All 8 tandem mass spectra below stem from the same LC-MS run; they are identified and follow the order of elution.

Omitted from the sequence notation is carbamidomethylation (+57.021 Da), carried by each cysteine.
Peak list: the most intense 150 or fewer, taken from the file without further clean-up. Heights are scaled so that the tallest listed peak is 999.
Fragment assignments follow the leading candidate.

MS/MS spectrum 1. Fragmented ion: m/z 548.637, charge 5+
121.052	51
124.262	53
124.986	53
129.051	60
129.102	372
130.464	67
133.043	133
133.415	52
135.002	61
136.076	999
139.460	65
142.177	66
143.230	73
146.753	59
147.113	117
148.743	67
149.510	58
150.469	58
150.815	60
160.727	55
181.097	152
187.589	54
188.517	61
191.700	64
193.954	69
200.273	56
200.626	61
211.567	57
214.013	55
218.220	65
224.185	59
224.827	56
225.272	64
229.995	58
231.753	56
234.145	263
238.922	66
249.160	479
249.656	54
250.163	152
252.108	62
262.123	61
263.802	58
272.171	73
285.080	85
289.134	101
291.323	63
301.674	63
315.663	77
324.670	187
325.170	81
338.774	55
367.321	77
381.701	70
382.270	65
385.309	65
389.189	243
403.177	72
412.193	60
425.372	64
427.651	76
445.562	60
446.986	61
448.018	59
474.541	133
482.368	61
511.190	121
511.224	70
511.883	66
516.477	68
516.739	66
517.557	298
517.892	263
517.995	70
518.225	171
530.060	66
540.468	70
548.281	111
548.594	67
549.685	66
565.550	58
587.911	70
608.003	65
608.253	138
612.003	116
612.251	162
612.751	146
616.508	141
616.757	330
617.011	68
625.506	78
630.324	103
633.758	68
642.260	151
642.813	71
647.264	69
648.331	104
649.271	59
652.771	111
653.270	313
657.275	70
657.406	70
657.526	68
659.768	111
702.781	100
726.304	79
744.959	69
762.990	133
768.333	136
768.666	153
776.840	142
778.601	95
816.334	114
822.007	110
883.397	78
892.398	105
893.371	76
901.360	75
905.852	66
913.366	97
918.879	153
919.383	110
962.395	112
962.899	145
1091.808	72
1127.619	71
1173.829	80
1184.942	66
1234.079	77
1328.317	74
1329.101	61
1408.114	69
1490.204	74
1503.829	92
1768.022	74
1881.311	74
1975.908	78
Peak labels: {"147.113": "y1 +K", "234.145": "y2 +S", "648.331": "y5 +ERE", "324.670": "y5++", "389.189": "y6++ +E", "892.398": "y7 +D", "511.224": "y8++ +E", "474.541": "y11+++ +RDE", "517.557": "y12+++ +E", "918.879": "y15++ +GND", "962.395": "y16++ +S", "768.333": "y19+++ +KNH", "129.102": "y1-H2O", "630.324": "y5-H2O", "315.663": "y5-H2O++", "249.160": "a2", "403.177": "int CKN", "133.043": "Imm-C(cam)", "136.076": "Imm-Y", "250.163": "a2 iso1", "325.170": "y5++ iso1", "517.892": "y12+++ iso1", "518.225": "y12+++ iso2", "768.666": "y19+++ iso1", "919.383": "y15++ iso1", "962.899": "y16++ iso1"}
Proposed sequence: LYCKNHSGNDERDEEDEERESK, almost certain

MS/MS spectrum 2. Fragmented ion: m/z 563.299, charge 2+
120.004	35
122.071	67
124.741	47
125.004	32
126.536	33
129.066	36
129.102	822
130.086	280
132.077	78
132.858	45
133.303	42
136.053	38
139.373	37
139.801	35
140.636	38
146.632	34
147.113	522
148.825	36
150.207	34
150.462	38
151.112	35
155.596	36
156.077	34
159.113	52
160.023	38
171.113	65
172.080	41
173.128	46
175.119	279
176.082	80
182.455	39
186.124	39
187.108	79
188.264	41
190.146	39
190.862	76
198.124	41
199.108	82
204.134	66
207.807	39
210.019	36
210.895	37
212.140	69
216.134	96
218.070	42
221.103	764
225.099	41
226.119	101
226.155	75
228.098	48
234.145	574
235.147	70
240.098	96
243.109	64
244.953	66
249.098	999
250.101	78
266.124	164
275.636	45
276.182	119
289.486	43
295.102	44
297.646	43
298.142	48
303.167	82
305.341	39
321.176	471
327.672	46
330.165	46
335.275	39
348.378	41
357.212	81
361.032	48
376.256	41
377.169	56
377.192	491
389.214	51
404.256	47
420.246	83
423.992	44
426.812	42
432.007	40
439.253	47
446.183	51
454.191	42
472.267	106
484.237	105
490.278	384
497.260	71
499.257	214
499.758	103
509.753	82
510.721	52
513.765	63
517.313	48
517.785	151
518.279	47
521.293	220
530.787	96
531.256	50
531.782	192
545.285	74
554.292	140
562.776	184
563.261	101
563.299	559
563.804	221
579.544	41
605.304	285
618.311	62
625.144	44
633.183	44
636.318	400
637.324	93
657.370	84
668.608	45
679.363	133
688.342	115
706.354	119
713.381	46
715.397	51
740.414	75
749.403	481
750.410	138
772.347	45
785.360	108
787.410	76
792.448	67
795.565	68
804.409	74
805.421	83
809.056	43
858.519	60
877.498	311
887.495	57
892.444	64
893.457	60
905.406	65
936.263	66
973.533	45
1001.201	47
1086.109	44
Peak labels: {"147.113": "y1 +K", "234.145": "y2 +S", "321.176": "y3 +S", "420.246": "y4 +V", "521.293": "y5 +T", "636.318": "y6 +D", "749.403": "y7 +L", "877.498": "y8 +K", "439.253": "y8++", "249.098": "b2 +[Gln->pyro-Glu]-QH", "377.192": "b3 +K", "490.278": "b4 +L", "605.304": "b5 +D", "706.354": "b6 +T", "805.421": "b7 +V", "892.444": "b8 +S", "129.102": "y1-H2O", "130.086": "y1-NH3", "216.134": "y2-H2O", "303.167": "y3-H2O", "618.311": "y6-H2O", "472.267": "b4-H2O", "688.342": "b6-H2O", "787.410": "b7-H2O", "221.103": "a2", "554.292": "parent-H2O++", "563.299": "parent++", "159.113": "int VS-CO", "187.108": "int VS", "330.165": "int LDT", "357.212": "int KLD", "235.147": "y2 iso1", "250.101": "b2 iso1", "563.804": "parent++ iso1", "637.324": "y6 iso1", "750.410": "y7 iso1"}
Proposed sequence: [Gln->pyro-Glu]-QHKLDTVSSK, almost certain

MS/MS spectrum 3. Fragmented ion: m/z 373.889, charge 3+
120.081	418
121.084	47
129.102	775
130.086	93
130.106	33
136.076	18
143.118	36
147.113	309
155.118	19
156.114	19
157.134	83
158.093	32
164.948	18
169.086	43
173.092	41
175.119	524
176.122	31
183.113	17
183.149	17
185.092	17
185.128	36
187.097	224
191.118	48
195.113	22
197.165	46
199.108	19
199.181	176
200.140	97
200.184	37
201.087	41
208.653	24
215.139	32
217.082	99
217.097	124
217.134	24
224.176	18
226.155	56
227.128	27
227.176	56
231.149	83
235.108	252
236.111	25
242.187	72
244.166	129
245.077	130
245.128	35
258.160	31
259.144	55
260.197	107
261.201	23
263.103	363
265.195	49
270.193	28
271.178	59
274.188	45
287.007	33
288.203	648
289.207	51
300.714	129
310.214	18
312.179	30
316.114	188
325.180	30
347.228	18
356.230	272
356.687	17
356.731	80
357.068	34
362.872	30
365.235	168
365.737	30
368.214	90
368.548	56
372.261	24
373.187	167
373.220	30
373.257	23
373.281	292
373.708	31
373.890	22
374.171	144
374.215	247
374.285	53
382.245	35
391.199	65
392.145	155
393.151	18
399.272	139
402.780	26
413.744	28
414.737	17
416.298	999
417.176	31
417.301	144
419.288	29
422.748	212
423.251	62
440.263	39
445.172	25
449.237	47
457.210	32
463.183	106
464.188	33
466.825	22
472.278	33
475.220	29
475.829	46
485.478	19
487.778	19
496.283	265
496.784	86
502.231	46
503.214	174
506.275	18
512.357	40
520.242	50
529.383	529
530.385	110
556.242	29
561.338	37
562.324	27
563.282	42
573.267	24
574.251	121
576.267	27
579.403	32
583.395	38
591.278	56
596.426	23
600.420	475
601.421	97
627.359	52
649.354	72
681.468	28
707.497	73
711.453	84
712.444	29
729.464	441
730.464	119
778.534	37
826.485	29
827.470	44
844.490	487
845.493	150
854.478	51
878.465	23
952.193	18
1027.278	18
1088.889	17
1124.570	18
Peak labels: {"175.119": "y1 +R", "288.203": "y2 +L", "416.298": "y3 +K", "208.653": "y3++", "529.383": "y4 +L", "265.195": "y4++", "600.420": "y5 +A", "300.714": "y5++", "729.464": "y6 +E", "365.235": "y6++", "844.490": "y7 +D", "422.748": "y7++", "496.283": "y8++ +F", "391.199": "b3 +KFD", "520.242": "b4 +E", "591.278": "b5 +A", "158.093": "y1-NH3", "270.193": "y2-H2O", "271.178": "y2-NH3", "399.272": "y3-NH3", "200.140": "y3-NH3++", "512.357": "y4-NH3", "583.395": "y5-NH3", "711.453": "y6-H2O", "356.230": "y6-H2O++", "826.485": "y7-H2O", "827.470": "y7-NH3", "413.744": "y7-H2O++", "258.160": "b2-H2O", "259.144": "b2-NH3", "187.097": "b3-H2O++", "502.231": "b4-H2O", "503.214": "b4-NH3", "573.267": "b5-H2O", "574.251": "b5-NH3", "563.282": "a5", "368.214": "parent-NH3+++", "373.890": "parent+++", "157.134": "int AL-CO", "173.092": "int EA-CO", "185.128": "int AL", "201.087": "int EA", "217.082": "int DE-CO", "235.108": "int FD-CO", "242.187": "int LK", "245.077": "int DE", "263.103": "int FD", "316.114": "int DEA", "392.145": "int FDE", "463.183": "int FDEA", "120.081": "Imm-F", "121.084": "Imm-F iso1", "176.122": "y1 iso1", "236.111": "int FD-CO iso1", "289.207": "y2 iso1", "356.731": "y6-H2O++ iso1", "365.737": "y6++ iso1", "368.548": "parent-NH3+++ iso1", "393.151": "int FDE iso1", "417.301": "y3 iso1", "423.251": "y7++ iso1", "464.188": "int FDEA iso1", "496.784": "y8++ iso1", "530.385": "y4 iso1", "601.421": "y5 iso1", "730.464": "y6 iso1", "845.493": "y7 iso1"}
Proposed sequence: KFDEALKLR, almost certain

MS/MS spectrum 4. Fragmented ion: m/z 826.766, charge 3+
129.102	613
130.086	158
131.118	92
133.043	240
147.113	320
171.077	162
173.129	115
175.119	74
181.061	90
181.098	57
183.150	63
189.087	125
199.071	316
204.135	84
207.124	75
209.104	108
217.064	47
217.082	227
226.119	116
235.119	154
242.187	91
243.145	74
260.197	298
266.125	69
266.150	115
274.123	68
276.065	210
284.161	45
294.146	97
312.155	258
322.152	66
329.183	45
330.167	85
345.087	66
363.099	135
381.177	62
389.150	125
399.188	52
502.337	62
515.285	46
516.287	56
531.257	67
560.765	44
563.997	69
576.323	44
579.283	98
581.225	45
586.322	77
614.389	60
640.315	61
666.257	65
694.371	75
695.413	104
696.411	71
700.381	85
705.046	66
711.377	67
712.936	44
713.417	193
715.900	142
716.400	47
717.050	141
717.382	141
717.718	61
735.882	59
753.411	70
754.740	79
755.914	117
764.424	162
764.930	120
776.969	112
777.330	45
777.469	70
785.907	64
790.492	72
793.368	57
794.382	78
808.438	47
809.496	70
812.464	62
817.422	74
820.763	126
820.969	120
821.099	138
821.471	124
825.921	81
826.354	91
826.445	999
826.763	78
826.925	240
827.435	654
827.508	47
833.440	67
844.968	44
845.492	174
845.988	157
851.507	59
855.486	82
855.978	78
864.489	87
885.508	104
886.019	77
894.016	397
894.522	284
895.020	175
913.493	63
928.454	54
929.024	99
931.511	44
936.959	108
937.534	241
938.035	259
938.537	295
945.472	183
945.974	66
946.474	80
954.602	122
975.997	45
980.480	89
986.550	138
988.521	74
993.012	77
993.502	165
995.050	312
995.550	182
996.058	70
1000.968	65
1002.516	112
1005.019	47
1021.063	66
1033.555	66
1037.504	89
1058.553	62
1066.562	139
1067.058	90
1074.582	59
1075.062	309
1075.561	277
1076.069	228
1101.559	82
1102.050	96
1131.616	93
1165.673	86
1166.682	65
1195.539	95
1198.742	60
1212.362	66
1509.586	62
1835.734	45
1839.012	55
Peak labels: {"147.113": "y1 +K", "260.197": "y2 +L", "502.337": "y4 +NK", "954.602": "y8", "712.936": "y12++", "776.969": "y13++ +Q", "845.492": "y14++ +H", "894.016": "y15++ +P", "937.534": "y16++ +S", "995.050": "y17++ +D", "1075.062": "y18++ +C", "717.050": "y18+++", "1131.616": "y19++ +L", "754.740": "y19+++", "217.082": "b2 +ES", "330.167": "b3 +L", "129.102": "y1-H2O", "130.086": "y1-NH3", "242.187": "y2-H2O", "885.508": "y15-NH3++", "929.024": "y16-NH3++", "199.071": "b2-H2O", "312.155": "b3-H2O", "189.087": "a2", "820.763": "parent-H2O+++", "826.763": "parent+++", "322.152": "int SPH", "345.087": "int CDS-H2O", "363.099": "int CDS", "389.150": "int LCD", "695.413": "int PLLENK", "133.043": "Imm-C(cam)", "696.411": "int PLLENK iso1", "717.382": "y18+++ iso1", "717.718": "y18+++ iso2", "777.469": "y13++ iso1", "821.099": "parent-H2O+++ iso1", "845.988": "y14++ iso1", "894.522": "y15++ iso1", "895.020": "y15++ iso2", "938.035": "y16++ iso1", "938.537": "y16++ iso2", "995.550": "y17++ iso1", "996.058": "y17++ iso2", "1075.561": "y18++ iso1", "1076.069": "y18++ iso2"}
Proposed sequence: ESLCDSPHQNLSRPLLENKLK, almost certain

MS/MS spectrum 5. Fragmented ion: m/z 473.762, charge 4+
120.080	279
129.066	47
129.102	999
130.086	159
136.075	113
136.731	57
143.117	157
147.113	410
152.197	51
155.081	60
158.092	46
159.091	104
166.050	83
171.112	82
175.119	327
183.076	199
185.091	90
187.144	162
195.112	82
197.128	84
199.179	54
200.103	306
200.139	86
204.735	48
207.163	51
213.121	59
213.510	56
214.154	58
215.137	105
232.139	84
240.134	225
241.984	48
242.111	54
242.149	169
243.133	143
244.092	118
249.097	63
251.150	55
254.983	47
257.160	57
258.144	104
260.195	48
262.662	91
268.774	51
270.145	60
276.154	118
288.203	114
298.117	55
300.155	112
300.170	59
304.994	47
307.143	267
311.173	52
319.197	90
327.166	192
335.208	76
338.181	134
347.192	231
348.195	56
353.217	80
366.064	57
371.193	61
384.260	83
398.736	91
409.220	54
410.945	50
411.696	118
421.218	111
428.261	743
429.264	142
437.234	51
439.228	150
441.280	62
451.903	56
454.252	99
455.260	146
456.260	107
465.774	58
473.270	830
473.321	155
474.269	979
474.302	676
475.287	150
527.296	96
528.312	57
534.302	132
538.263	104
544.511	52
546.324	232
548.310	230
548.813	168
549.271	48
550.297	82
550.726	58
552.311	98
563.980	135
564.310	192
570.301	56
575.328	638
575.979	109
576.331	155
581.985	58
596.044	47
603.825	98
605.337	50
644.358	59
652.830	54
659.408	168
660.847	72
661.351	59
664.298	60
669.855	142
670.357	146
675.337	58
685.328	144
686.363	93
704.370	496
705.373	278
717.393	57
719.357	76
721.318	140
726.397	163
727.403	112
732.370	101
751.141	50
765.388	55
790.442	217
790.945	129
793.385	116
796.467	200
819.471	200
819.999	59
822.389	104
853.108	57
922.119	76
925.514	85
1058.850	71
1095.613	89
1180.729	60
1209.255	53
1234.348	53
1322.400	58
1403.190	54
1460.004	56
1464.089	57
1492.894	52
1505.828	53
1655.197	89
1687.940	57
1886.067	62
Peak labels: {"147.113": "y1 +K", "276.154": "y2 +E", "347.192": "y3 +A", "546.324": "y5 +AK", "659.408": "y6 +L", "796.467": "y7 +H", "398.736": "y7++", "925.514": "y8 +E", "1095.613": "y10 +GL", "548.310": "y10++", "669.855": "y12++ +NE", "726.397": "y13++ +I", "790.442": "y14++ +K", "527.296": "y14+++", "185.091": "b2 +[Acetyl]-AA", "129.102": "y1-H2O", "130.086": "y1-NH3", "258.144": "y2-H2O", "528.312": "y5-H2O", "454.252": "y8-H2O++", "603.825": "y11-H2O++", "660.847": "y12-H2O++", "717.393": "y13-H2O++", "300.155": "int EGL", "384.260": "int LAKA", "441.280": "int AQKI", "348.195": "y3 iso1", "548.813": "y10++ iso1", "661.351": "y12-H2O++ iso1", "670.357": "y12++ iso1", "790.945": "y14++ iso1"}
Proposed sequence: [Acetyl]-AAQKINEGLEHLAKAEK, almost certain

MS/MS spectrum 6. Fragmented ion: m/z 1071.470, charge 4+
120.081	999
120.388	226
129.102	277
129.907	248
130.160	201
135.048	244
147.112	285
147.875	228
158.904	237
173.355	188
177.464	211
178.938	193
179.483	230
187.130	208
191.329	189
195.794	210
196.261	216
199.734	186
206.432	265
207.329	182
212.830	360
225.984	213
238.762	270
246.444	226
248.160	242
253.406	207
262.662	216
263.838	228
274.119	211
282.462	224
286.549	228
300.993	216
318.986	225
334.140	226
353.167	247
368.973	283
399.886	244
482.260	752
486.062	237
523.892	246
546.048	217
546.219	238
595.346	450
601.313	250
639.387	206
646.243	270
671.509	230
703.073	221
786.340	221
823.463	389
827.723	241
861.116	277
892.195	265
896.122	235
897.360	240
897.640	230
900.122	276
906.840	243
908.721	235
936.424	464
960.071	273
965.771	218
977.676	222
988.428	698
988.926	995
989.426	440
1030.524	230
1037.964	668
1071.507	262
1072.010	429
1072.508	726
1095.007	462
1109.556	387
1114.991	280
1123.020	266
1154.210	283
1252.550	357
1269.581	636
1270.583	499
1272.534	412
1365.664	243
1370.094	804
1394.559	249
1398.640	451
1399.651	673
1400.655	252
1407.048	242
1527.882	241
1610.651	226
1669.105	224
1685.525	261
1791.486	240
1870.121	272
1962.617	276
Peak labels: {"147.112": "y1 +K", "248.160": "y2 +T", "482.260": "y4 +SF", "595.346": "y5 +L", "823.463": "y7 +VE", "1109.556": "y10 +GND", "1269.581": "y11 +C", "1398.640": "y12 +E", "936.424": "b8", "1399.651": "b12", "988.428": "b17++", "1037.964": "b18++ +V", "1123.020": "b20++ +IG", "129.102": "y1-H2O", "1252.550": "y11-NH3", "334.140": "int FAD", "120.081": "Imm-F", "988.926": "b17++ iso1", "989.426": "b17++ iso2", "1270.583": "y11 iso1", "1400.655": "b12 iso1"}
Proposed sequence: STNSRFENYGDKFAENDVIGCFADFECGNDVELSFTK, highly likely

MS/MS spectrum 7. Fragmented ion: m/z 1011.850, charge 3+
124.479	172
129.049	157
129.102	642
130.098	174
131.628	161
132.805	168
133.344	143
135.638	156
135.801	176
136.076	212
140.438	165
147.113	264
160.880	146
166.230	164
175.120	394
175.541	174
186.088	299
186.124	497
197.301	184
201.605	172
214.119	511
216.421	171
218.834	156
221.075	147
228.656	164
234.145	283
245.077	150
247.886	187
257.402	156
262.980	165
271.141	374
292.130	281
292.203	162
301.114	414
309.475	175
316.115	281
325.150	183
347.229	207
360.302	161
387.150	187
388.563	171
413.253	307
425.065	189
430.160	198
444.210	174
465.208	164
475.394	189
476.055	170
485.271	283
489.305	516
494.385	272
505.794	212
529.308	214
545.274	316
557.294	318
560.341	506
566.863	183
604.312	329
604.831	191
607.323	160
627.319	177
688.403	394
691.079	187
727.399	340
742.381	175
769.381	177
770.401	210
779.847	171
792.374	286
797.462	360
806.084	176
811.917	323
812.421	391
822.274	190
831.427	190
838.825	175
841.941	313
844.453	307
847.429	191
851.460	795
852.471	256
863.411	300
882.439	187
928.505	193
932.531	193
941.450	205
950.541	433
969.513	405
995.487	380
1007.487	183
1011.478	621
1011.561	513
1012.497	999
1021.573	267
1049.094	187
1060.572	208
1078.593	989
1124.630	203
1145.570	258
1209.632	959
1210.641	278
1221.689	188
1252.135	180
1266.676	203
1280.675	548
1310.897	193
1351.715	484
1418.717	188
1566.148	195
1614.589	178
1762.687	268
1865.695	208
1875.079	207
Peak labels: {"147.113": "y1 +K", "234.145": "y2 +S", "347.229": "y3 +L", "489.305": "y5 +AA", "560.341": "y6 +A", "688.403": "y7 +Q", "851.460": "y8 +Y", "950.541": "y9 +V", "1021.573": "y10 +A", "1078.593": "y11 +G", "1209.632": "y12 +M", "1280.675": "y13 +A", "1351.715": "y14 +A", "214.119": "b2 +[Carbamyl]-AV", "271.141": "b3 +G", "770.401": "b7", "129.102": "y1-H2O", "932.531": "y9-H2O", "1060.572": "y11-H2O", "186.124": "a2", "301.114": "int NAD", "316.115": "int ADE", "387.150": "int ADEA", "413.253": "int LGKN", "430.160": "int NADE", "444.210": "int GKEE", "136.076": "Imm-Y", "852.471": "y8 iso1", "1210.641": "y12 iso1"}
Proposed sequence: [Carbamyl]-AVGKEELGKNINADEAAAMGAVYQAAALSK, almost certain

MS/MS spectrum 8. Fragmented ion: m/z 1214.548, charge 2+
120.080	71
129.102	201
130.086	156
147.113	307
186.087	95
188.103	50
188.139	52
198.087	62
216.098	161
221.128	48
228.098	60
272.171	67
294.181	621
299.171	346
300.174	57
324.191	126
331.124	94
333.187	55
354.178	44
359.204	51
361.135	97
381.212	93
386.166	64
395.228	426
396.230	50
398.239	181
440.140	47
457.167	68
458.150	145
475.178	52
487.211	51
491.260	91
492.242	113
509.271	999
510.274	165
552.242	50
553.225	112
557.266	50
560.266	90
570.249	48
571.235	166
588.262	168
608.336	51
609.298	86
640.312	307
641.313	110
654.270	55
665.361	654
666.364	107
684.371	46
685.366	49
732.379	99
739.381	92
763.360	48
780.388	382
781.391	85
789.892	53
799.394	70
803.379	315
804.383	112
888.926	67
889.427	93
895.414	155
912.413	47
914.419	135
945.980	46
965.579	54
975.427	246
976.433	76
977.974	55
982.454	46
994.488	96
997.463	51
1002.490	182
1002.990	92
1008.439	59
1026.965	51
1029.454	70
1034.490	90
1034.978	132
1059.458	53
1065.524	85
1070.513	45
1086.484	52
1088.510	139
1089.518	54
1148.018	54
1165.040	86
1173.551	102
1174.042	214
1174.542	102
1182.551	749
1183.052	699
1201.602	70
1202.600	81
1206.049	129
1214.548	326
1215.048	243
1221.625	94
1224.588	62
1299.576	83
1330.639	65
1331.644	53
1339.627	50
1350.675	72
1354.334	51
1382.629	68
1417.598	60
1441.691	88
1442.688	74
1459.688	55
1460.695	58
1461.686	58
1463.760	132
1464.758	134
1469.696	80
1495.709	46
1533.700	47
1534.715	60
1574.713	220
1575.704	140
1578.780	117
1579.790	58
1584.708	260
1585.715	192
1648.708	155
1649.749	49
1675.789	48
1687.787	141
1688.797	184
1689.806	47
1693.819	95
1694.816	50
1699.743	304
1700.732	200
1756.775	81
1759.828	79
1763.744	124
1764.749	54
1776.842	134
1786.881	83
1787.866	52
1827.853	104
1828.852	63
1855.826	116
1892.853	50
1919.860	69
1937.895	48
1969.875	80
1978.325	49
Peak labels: {"147.113": "y1 +K", "294.181": "y2 +F", "395.228": "y3 +T", "509.271": "y4 +N", "608.336": "y5 +V", "665.361": "y6 +G", "780.388": "y7 +D", "895.414": "y8 +D", "994.488": "y9 +V", "1065.524": "y10 +A", "1221.625": "y11 +R", "1350.675": "y12 +E", "1463.760": "y13 +I", "732.379": "y13++", "1578.780": "y14 +D", "789.892": "y14++", "1693.819": "y15 +D", "1034.490": "y18++ +NLM[Oxidation]", "361.135": "b4", "475.178": "b5 +N", "588.262": "b6 +L", "1533.700": "b14", "1648.708": "b15 +D", "1763.744": "b16 +D", "129.102": "y1-H2O", "130.086": "y1-NH3", "491.260": "y4-H2O", "492.242": "y4-NH3", "763.360": "y7-NH3", "1675.789": "y15-H2O", "1776.842": "y16-CH4SO", "912.413": "y16-NH3++", "1002.490": "y18-CH4SO++", "228.098": "b3-H2O", "457.167": "b5-H2O", "458.150": "b5-NH3", "570.249": "b6-H2O", "571.235": "b6-NH3", "1299.576": "b12-CH4SO", "1417.598": "b13-NH3", "1469.696": "b14-CH4SO", "1584.708": "b15-CH4SO", "1699.743": "b16-CH4SO", "1855.826": "b18-CH4SO", "1969.875": "b19-CH4SO", "1008.439": "b19-H2O++", "1059.458": "b20-NH3++", "560.266": "a6", "1182.551": "parent-CH4SO++", "1206.049": "parent-NH3++", "1214.548": "parent++", "188.103": "int NT-CO", "198.087": "int NT-H2O", "216.098": "int NT", "331.124": "int TDN", "386.166": "int DGVN", "120.080": "Imm-F", "396.230": "y3 iso1", "510.274": "y4 iso1", "666.364": "y6 iso1", "781.391": "y7 iso1", "1002.990": "y18-CH4SO++ iso1", "1183.052": "parent-CH4SO++ iso1", "1215.048": "parent++ iso1", "1464.758": "y13 iso1", "1534.715": "b14 iso1", "1579.790": "y14 iso1", "1585.715": "b15-CH4SO iso1", "1694.816": "y15 iso1", "1700.732": "b16-CH4SO iso1", "1764.749": "b16 iso1"}
Proposed sequence: GSTDNLM[Oxidation]DDIERAVDDGVNTFK, almost certain

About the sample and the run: The sample derives from Homo sapiens. Conditions of this sample: clinical group: histologically normal; time: fetal; material: ovary; extract: basic reversed-phase peptide fractionation; method: basic reversed-phase fractionation, LTQ Orbitrap Elite; fraction: 12. Cleaved with trypsin. The method of fragmentation was HCD.